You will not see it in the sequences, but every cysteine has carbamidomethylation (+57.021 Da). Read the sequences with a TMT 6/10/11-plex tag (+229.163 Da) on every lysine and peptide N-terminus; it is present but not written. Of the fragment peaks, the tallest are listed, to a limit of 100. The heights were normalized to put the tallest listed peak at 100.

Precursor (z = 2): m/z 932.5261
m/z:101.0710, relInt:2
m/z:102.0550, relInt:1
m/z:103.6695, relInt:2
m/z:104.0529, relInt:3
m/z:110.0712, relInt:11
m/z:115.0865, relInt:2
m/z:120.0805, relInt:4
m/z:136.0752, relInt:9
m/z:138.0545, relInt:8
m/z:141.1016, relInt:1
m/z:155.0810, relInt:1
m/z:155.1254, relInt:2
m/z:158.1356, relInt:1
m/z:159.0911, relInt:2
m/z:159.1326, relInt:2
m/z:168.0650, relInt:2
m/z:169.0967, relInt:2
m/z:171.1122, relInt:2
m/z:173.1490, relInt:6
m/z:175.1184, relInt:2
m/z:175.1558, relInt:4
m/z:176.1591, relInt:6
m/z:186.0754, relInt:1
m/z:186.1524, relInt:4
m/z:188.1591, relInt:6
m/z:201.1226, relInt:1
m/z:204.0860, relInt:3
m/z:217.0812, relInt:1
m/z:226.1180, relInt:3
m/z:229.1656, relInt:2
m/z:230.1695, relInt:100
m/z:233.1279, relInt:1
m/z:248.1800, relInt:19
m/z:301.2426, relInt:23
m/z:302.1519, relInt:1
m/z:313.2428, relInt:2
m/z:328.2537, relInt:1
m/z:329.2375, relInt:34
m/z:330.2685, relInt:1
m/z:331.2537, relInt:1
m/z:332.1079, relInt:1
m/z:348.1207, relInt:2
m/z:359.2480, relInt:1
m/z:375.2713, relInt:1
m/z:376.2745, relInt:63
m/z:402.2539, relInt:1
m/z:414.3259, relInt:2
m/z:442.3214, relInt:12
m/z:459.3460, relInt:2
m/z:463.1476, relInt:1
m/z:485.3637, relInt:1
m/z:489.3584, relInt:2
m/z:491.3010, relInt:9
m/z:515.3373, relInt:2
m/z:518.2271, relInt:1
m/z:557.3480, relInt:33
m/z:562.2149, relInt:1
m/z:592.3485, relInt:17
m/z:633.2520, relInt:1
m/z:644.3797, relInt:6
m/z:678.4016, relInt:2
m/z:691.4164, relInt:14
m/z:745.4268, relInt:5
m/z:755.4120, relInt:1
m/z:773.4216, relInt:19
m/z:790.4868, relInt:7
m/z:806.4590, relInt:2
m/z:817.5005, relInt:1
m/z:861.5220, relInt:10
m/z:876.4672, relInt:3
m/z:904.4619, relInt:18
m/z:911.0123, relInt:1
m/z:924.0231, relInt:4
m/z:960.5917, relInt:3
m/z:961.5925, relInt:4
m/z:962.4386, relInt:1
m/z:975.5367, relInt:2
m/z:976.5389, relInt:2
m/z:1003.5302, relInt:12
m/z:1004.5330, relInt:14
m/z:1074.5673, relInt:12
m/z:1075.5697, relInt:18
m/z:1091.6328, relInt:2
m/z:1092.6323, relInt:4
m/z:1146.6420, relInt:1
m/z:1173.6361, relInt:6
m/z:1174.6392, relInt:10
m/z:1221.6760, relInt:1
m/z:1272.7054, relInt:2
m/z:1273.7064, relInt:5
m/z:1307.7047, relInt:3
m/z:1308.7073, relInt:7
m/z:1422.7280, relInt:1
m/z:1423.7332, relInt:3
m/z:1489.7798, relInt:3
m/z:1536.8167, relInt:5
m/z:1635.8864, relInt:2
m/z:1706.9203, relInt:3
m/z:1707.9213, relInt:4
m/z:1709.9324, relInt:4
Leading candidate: VLDSEMVAVVTDK, probability 99%
Monoisotopic mass: 1863.0429 Da
Error: -2.8 ppm
Backbone bonds with an ion: 12 of 12
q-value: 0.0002
Source protein: Semaphorin-3C (Sema3c, Q62181)
Precursor neutral mass: 1863.038 Da
What each peak is: 376.2745 [y1 +K]; 491.3010 [y2 +D]; 592.3485 [y3 +T]; 691.4164 [y4 +V]; 790.4868 [y5 +V]; 861.5220 [y6 +A]; 960.5917 [y7 +V]; 1091.6328 [y8 +M]; 1307.7047 [y10 +SE]; 1422.7280 [y11 +D]; 329.2375 [b1 +V]; 442.3214 [b2 +L]; 557.3480 [b3 +D]; 644.3797 [b4 +S]; 773.4216 [b5 +E]; 904.4619 [b6 +M]; 1003.5302 [b7 +V]; 1074.5673 [b8 +A]; 1173.6361 [b9 +V]; 1272.7054 [b10 +V]; 359.2480 [y1-NH3]; 755.4120 [b5-H2O]; 301.2426 [a1]; 414.3259 [a2]; 745.4268 [a5]; 876.4672 [a6]; 975.5367 [a7]; 171.1122 [internal-VA]; 201.1226 [internal-VT]; 217.0812 [internal-SE]; 302.1519 [internal-MVA]; 332.1079 [internal-DSE]; 348.1207 [internal-SEM]; 463.1476 [internal-DSEM]; 102.0550 [Imm-E]; 104.0529 [Imm-M]; 230.1695 [whole tag]; 976.5389 [a7 iso1]; 1004.5330 [b7 iso1]

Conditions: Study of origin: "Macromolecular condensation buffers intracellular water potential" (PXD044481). Origin (species): Mus musculus. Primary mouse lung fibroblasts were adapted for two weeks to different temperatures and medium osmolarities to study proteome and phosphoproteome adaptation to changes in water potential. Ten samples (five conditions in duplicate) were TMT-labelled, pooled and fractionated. The peptides come from proteins digested with trypsin. These are HCD spectra acquired on Q Exactive.